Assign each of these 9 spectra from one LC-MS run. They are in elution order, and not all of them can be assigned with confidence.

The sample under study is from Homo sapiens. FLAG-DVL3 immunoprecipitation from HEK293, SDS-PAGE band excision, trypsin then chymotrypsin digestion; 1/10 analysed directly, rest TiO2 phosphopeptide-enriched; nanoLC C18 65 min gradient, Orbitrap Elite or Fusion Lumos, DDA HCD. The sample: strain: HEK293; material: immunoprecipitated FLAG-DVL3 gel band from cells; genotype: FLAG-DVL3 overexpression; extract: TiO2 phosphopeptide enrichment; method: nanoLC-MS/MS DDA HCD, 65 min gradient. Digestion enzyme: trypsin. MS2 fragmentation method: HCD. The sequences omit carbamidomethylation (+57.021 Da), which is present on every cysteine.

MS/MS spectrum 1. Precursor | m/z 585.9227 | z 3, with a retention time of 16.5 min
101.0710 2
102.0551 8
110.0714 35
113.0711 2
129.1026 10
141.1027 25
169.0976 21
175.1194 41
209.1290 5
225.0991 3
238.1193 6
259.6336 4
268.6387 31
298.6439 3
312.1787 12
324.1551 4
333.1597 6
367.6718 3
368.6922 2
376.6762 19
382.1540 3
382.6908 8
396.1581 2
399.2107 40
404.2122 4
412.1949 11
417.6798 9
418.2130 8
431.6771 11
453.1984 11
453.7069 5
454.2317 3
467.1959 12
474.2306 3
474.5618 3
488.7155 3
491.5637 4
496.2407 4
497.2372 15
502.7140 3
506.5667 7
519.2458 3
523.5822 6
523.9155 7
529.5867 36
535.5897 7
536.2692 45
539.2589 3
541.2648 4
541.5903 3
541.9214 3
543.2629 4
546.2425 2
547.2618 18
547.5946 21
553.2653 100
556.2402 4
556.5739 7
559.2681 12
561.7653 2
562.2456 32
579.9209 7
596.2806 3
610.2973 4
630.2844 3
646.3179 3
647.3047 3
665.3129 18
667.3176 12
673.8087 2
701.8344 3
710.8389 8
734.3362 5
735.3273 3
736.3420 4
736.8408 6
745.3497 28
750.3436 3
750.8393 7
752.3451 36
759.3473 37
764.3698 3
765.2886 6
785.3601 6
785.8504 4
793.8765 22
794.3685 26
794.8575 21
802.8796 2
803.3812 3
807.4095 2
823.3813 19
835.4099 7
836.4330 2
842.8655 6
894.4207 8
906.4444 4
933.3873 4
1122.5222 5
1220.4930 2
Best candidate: APS[+79.9663]ERSGPAASEHSHR (favoured, 70%) / APSERS[+79.9663]GPAASEHSHR (outside chance, 30%)
Same sequence; the site is what is uncertain.
Taxon: Homo sapiens
Ions assigned (top candidate): 175.12 [y1], 312.18 [y2], 399.21 [y3], 536.27 [y4], 268.64 [y4^2], 665.31 [y5], 333.16 [y5^2], 752.35 [y6], 376.68 [y6^2], 823.38 [y7], 412.19 [y7^2], 894.42 [y8], 496.24 [y9^2], 646.32 [y12^2], 710.84 [y13^2], 474.23 [y13^3], 842.87 [y15^2], 562.25 [y15^3], 169.10 [b2], 765.29 [b7], 431.68 [b8^2], 933.39 [b9], 467.20 [b9^2], 502.71 [b10^2], 1220.49 [b12], 519.25 [y4-NH3], 259.63 [y4-H2O^2], 647.30 [y5-H2O], 324.16 [y5-H2O^2], 734.34 [y6-H2O], 367.67 [y6-H2O^2], 701.83 [y13-H2O^2], 745.35 [y14-H3PO4^2], 793.88 [y15-H3PO4^2], 238.12 [b3-H3PO4], 610.30 [b6-H3PO4], 667.32 [b7-H3PO4], 764.37 [b8-H3PO4], 382.69 [b8-H3PO4^2], 835.41 [b9-H3PO4], 906.44 [b10-H3PO4], 497.24 [b11-H3PO4^2], 1122.52 [b12-H3PO4], 561.77 [b12-H3PO4^2], 673.81 [b14-H3PO4^2], 141.10 [a2], 553.27 [prec-H3PO4^3], 579.92 [prec-H2O^3], 225.10 [internal HS], 102.06 [Imm-E], 110.07 [Imm-H], 474.56 [y13^3 iso1]

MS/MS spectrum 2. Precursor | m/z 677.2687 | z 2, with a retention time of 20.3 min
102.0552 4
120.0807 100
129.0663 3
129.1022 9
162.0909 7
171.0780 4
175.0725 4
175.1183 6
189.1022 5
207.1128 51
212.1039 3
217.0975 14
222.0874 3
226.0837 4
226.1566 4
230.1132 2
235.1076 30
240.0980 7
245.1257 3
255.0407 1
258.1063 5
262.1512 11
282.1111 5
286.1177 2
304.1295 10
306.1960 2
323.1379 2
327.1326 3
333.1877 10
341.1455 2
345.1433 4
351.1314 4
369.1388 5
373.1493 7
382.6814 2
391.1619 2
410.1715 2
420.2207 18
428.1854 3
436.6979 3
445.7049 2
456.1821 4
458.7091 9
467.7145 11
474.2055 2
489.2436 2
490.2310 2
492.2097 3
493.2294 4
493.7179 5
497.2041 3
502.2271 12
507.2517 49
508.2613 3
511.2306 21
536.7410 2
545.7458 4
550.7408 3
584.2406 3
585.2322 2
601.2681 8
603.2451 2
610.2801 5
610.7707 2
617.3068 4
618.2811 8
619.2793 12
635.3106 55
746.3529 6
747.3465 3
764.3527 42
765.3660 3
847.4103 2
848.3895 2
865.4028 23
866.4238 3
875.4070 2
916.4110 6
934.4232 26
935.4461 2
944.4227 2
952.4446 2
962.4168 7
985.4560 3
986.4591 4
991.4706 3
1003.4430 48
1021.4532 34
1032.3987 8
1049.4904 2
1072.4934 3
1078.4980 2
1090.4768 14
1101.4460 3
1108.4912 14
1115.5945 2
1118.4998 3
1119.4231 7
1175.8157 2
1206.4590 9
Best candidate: FSSS[+79.9663]TEQSSASR (secure, 99%)
Monoisotopic mass: 1352.5246 Da
Error: -1.3 ppm
Explained intensity: 67%
Ions assigned: 175.12 [y1], 262.15 [y2], 333.19 [y3], 420.22 [y4], 507.25 [y5], 635.31 [y6], 764.35 [y7], 382.68 [y7^2], 865.40 [y8], 1032.40 [y9], 1119.42 [y10], 1206.46 [y11], 235.11 [b2], 245.13 [y2-NH3], 489.24 [y5-H2O], 618.28 [y6-NH3], 934.42 [y9-H3PO4], 467.71 [y9-H3PO4^2], 1021.45 [y10-H3PO4], 511.23 [y10-H3PO4^2], 1108.49 [y11-H3PO4], 217.10 [b2-H2O], 304.13 [b3-H2O], 391.16 [b4-H3PO4], 492.21 [b5-H3PO4], 207.11 [a2], 175.07 [internal SS], 230.11 [internal EQ-CO], 240.10 [internal EQ-H2O], 258.11 [internal EQ], 327.13 [internal EQS-H2O], 345.14 [internal EQS], 102.06 [Imm-E], 120.08 [Imm-F]

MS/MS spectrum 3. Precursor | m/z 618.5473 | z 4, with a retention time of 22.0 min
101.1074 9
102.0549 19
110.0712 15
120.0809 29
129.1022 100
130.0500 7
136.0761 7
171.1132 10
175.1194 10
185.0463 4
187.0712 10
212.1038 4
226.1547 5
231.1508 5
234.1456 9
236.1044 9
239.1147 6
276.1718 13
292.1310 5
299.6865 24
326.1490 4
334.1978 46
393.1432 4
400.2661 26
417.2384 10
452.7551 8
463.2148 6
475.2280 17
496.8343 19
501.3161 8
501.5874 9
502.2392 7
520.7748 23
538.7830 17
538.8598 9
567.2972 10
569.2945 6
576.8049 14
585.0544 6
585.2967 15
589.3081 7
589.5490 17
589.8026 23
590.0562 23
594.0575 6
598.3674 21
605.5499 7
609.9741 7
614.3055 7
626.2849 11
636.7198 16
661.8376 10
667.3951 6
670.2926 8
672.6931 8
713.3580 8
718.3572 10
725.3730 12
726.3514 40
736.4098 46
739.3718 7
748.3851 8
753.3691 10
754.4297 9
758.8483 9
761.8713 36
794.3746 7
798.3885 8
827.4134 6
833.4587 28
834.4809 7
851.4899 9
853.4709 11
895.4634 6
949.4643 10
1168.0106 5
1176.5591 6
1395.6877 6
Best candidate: KFSGFSAKPNNSGEAPSS[+79.9663]PTPKR (secure, 98%)
Monoisotopic mass: 2470.1642 Da
Error: -1.7 ppm
Explained intensity: 41%
Taxon: Homo sapiens
Ions assigned: 175.12 [y1], 400.27 [y3], 501.32 [y4], 598.37 [y5], 299.69 [y5^2], 949.46 [y8], 475.23 [y8^2], 276.17 [b2], 567.30 [b5], 725.37 [b7], 853.47 [b8], 589.80 [b11^2], 661.84 [b13^2], 726.35 [b14^2], 761.87 [b15^2], 667.40 [y6-H3PO4], 334.20 [y6-H3PO4^2], 754.43 [y7-H3PO4], 851.49 [y8-H3PO4], 502.24 [y9-NH3^2], 753.37 [b15-NH3^2], 101.11 [a1], 594.06 [prec-H3PO4^4], 292.13 [internal FSG], 326.15 [internal PNN], 102.05 [Imm-E], 120.08 [Imm-F]

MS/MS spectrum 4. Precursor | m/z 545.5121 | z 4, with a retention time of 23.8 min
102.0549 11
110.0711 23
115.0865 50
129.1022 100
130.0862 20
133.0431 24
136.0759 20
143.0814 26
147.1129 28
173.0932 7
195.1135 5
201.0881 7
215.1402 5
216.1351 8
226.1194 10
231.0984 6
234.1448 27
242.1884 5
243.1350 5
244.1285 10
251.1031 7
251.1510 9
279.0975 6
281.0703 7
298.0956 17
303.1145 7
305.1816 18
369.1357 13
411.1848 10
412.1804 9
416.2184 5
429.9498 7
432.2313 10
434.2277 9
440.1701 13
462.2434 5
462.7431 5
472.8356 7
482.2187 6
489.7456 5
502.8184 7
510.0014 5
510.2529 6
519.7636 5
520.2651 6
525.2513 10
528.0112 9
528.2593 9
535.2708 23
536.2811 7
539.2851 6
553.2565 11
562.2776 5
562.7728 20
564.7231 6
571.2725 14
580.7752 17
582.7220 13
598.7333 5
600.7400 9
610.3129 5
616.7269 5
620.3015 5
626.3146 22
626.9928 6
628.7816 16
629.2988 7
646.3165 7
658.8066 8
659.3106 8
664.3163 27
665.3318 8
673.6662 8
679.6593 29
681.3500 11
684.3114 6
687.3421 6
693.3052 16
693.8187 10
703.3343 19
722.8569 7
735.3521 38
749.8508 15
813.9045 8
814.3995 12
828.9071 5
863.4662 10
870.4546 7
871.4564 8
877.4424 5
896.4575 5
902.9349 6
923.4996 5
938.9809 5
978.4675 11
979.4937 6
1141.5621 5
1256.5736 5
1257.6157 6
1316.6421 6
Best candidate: AACHLKLEDYDKAETEASK (secure, 99%)
Monoisotopic mass: 2178.0263 Da
Error: -3.2 ppm
Explained intensity: 75%
Taxon: Homo sapiens
Ions assigned: 147.11 [y1], 234.14 [y2], 305.18 [y3], 434.23 [y4], 535.27 [y5], 664.32 [y6], 735.35 [y7], 432.23 [y8^2], 978.47 [y9], 489.75 [y9^2], 571.27 [y10^2], 1256.57 [y11], 628.78 [y11^2], 693.31 [y12^2], 749.85 [y13^2], 813.90 [y14^2], 870.45 [y15^2], 938.98 [y16^2], 626.31 [y16^3], 679.66 [y17^3], 703.33 [y18^3], 143.08 [b2], 303.11 [b3], 440.17 [b4], 553.26 [b5], 681.35 [b6], 462.24 [b8^2], 519.76 [b9^2], 658.81 [b11^2], 722.86 [b12^2], 129.10 [y1-H2O], 130.09 [y1-NH3], 216.14 [y2-H2O], 416.22 [y4-H2O], 646.32 [y6-H2O], 562.28 [y10-H2O^2], 684.31 [y12-H2O^2], 115.09 [a2], 412.18 [a4], 173.09 [internal AE-CO], 201.09 [internal AE], 215.14 [internal LE-CO], 231.10 [internal ET], 242.19 [internal LK], 243.14 [internal LE], 244.13 [internal DK], 251.10 [internal DY-CO], 251.15 [internal HL], 279.10 [internal DY], 298.10 [internal CH], 369.14 [internal ACH], 411.18 [internal CHL], 482.22 [internal ACHL], 102.05 [Imm-E], 110.07 [Imm-H], 133.04 [Imm-C(cam)], 136.08 [Imm-Y], 462.74 [b8^2 iso1], 520.27 [b9^2 iso1], 659.31 [b11^2 iso1], 814.40 [y14^2 iso1]

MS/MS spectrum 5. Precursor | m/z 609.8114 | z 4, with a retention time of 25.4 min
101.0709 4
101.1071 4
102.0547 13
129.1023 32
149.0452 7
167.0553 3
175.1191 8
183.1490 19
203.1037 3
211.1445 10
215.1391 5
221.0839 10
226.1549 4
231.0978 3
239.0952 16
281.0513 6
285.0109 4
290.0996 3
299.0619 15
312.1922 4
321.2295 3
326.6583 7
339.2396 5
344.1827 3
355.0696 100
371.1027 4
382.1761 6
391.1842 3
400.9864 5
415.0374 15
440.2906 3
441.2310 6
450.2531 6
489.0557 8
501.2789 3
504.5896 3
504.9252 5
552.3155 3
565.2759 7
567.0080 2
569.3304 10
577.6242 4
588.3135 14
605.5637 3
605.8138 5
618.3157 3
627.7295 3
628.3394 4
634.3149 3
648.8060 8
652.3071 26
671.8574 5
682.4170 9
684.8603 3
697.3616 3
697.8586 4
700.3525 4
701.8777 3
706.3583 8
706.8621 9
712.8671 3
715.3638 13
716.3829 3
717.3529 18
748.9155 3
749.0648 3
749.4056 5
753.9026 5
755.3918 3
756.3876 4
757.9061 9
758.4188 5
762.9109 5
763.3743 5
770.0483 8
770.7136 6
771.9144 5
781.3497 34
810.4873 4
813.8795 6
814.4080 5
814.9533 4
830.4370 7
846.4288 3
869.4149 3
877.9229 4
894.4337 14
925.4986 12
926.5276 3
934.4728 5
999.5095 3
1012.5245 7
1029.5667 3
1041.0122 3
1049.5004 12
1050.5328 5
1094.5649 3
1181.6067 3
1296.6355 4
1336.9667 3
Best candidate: KPITEIQDSKDSSLLESDM[+15.9949]KR (secure, 99%)
Monoisotopic mass: 2435.2214 Da
Error: -2.0 ppm
Explained intensity: 48%
Taxon: Homo sapiens
Ions assigned: 175.12 [y1], 450.25 [y3], 565.28 [y4], 652.31 [y5], 326.66 [y5^2], 781.35 [y6], 391.18 [y6^2], 894.43 [y7], 1094.56 [y9], 1181.61 [y10], 1296.64 [y11], 648.81 [y11^2], 712.87 [y12^2], 504.59 [y13^3], 813.88 [y14^2], 877.92 [y15^2], 934.47 [y16^2], 1049.50 [y18^2], 770.05 [y20^3], 226.15 [b2], 339.24 [b3], 440.29 [b4], 569.33 [b5], 682.42 [b6], 810.49 [b7], 925.50 [b8], 1012.52 [b9], 628.34 [b11^2], 671.86 [b12^2], 715.36 [b13^2], 771.91 [b14^2], 501.28 [y4-CH4SO], 588.31 [y5-CH4SO], 717.35 [y6-CH4SO], 382.18 [y6-H2O^2], 830.44 [y7-CH4SO], 869.41 [y15-NH3^2], 321.23 [b3-H2O], 706.36 [b13-H2O^2], 706.86 [b13-NH3^2], 762.91 [b14-H2O^2], 101.11 [a1], 605.56 [prec-NH3^4], 290.10 [internal DSS], 312.19 [internal PIT], 344.18 [internal ITE], 101.07 [Imm-Q], 102.05 [Imm-E], 504.93 [y13^3 iso1], 605.81 [prec-NH3^4 iso1]

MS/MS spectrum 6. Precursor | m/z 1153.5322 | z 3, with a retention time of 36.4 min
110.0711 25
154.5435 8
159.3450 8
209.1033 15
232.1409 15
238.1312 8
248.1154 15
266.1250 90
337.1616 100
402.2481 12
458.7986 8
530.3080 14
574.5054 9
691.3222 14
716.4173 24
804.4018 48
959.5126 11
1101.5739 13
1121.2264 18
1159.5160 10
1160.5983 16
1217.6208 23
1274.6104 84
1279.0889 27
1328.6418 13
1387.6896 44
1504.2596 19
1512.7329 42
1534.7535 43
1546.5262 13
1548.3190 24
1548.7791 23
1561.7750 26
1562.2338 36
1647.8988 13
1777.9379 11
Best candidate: GAHAPQELPQAKGS[+79.9663]DDELFLGGSNQDSVQGLGR (probable, 90%)
Monoisotopic mass: 3457.5900 Da
Error: -4.4 ppm
Explained intensity: 64%
Taxon: Homo sapiens
Ions assigned: 232.14 [y2], 402.25 [y4], 530.31 [y5], 716.42 [y7], 1274.61 [y13], 1387.69 [y14], 1534.75 [y15], 266.13 [b3], 337.16 [b4], 691.32 [b7], 804.40 [b8], 1512.73 [y29-H3PO4^2], 248.12 [b3-H2O], 238.13 [a3], 209.10 [internal AH], 110.07 [Imm-H]

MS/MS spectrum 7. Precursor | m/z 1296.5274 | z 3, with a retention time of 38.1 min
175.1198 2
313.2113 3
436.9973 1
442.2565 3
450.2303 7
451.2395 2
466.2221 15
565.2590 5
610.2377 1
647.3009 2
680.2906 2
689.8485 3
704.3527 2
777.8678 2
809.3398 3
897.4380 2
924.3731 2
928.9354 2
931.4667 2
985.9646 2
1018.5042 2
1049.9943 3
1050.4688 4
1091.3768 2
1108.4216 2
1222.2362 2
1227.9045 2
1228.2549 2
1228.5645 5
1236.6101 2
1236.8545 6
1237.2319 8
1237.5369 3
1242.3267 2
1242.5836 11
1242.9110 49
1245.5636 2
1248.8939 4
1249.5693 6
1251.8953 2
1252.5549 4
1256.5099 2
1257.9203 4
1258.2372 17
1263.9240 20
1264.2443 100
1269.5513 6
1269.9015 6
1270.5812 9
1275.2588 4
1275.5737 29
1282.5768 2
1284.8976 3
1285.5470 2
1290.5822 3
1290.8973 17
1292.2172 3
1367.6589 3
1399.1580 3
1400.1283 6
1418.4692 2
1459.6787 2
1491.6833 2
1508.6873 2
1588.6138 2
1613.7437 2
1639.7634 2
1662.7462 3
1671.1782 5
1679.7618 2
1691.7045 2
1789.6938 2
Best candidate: RREPGGYDSSSTLM[+15.9949]SSELETTSFFDS[+79.9663]DEDDSTSR (favoured, 70%) / RREPGGYDSSSTLM[+15.9949]SSELETTS[+79.9663]FFDSDEDDSTSR (outside chance, 5%)
Same sequence; the site is what is uncertain.
Ions assigned (top candidate): 175.12 [y1], 450.23 [y4], 565.26 [y5], 680.29 [y6], 809.34 [y7], 924.37 [y8], 1091.38 [y9], 313.21 [b2], 442.26 [b3], 466.22 [b8^2], 647.30 [b12^2], 1049.99 [b19^2], 1108.42 [y10-H3PO4], 1691.70 [y15-H3PO4], 1275.57 [b12-H2O]

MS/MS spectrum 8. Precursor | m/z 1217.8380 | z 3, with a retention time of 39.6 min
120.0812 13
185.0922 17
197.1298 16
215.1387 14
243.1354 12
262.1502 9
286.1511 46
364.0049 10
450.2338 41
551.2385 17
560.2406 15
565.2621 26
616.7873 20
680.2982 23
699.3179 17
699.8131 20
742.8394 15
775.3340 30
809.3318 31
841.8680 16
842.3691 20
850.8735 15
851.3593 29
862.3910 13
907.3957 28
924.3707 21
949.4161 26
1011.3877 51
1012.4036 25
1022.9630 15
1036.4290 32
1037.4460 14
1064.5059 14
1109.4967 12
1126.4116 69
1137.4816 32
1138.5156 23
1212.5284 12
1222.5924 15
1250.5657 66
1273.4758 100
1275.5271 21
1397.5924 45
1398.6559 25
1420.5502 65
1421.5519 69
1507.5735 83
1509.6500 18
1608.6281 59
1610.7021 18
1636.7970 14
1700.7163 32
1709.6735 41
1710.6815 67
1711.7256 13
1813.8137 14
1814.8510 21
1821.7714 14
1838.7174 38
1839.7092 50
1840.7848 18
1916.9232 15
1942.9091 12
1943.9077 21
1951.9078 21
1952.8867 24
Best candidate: REPGGYDSSSTLM[+15.9949]SSELETTSFFDSDEDDSTSR (secure, 99%)
Monoisotopic mass: 3650.4962 Da
Error: -1.1 ppm
Explained intensity: 71%
Taxon: Homo sapiens
Ions assigned: 262.15 [y2], 450.23 [y4], 565.26 [y5], 809.33 [y7], 924.37 [y8], 1011.39 [y9], 1126.41 [y10], 1273.48 [y11], 1420.55 [y12], 1507.57 [y13], 1608.63 [y14], 1709.67 [y15], 1838.72 [y16], 286.15 [b2], 775.33 [b7], 949.42 [b9], 1036.43 [b10], 1137.48 [b11], 1250.57 [b12], 1397.59 [b13], 1700.72 [b16], 850.87 [b16^2], 1813.81 [b17], 907.40 [b17^2], 560.24 [b11-H2O^2], 616.79 [b12-H2O^2], 841.87 [b16-H2O^2], 197.13 [internal TL-H2O], 215.14 [internal TL], 243.14 [internal EL], 120.08 [Imm-F], 842.37 [b16-H2O^2 iso1], 1421.55 [y12 iso1], 1710.68 [y15 iso1], 1839.71 [y16 iso1]

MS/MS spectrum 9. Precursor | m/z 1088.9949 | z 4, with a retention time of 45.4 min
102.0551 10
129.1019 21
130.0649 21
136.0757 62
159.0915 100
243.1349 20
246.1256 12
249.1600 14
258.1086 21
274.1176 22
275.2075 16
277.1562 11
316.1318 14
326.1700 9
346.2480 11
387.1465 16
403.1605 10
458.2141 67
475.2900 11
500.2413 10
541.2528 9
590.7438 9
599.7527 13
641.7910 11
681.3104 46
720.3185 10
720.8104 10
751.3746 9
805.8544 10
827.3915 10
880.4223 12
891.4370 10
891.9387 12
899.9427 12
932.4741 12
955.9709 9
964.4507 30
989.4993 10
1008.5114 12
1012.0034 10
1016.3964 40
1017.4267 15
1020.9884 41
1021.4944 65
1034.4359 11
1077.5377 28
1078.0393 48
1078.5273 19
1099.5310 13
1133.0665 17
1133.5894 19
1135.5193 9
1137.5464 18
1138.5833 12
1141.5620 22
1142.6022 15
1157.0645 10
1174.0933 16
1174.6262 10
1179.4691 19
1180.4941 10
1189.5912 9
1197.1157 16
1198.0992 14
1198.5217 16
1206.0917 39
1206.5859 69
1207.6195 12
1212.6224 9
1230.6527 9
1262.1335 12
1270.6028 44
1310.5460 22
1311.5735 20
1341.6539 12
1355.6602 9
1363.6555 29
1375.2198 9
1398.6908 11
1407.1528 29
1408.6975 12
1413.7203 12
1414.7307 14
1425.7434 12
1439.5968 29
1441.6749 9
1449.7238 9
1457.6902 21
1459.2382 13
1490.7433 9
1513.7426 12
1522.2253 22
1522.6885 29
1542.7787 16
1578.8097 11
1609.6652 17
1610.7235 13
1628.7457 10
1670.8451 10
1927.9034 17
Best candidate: DWRPGS[+79.9663]PGTYLETSWEEQLLEQQEYLEKEM[+15.9949]EEAKK (secure, 98%)
Monoisotopic mass: 4351.9508 Da
Error: -0.1 ppm
Explained intensity: 65%
Taxon: Homo sapiens
Ions assigned: 275.21 [y2], 346.25 [y3], 475.29 [y4], 751.37 [y6], 880.42 [y7], 1008.51 [y8], 1137.55 [y9], 1413.72 [y11], 899.94 [y14^2], 1927.90 [y15], 964.45 [y15^2], 1020.99 [y16^2], 1077.54 [y17^2], 1141.56 [y18^2], 1206.09 [y19^2], 1270.60 [y20^2], 1363.66 [y21^2], 1407.15 [y22^2], 1457.69 [y23^2], 1522.23 [y24^2], 458.21 [b3], 1310.55 [b11], 1439.60 [b12], 129.10 [y1-H2O], 827.39 [y13-NH3^2], 1012.00 [y16-H2O^2], 1133.07 [y18-NH3^2], 1174.09 [y19-CH4SO^2], 681.31 [b6-H3PO4], 1016.40 [b9-H2O], 1179.47 [b10-H2O], 1609.67 [b14-H2O], 274.12 [a2], 243.13 [internal LE], 249.16 [internal YL-CO], 258.11 [internal EQ], 277.16 [internal YL], 316.13 [internal WE], 403.16 [internal SWE], 102.06 [Imm-E], 136.08 [Imm-Y], 159.09 [Imm-W], 1021.49 [y16^2 iso1], 1078.04 [y17^2 iso1], 1206.59 [y19^2 iso1], 1414.73 [y11 iso1]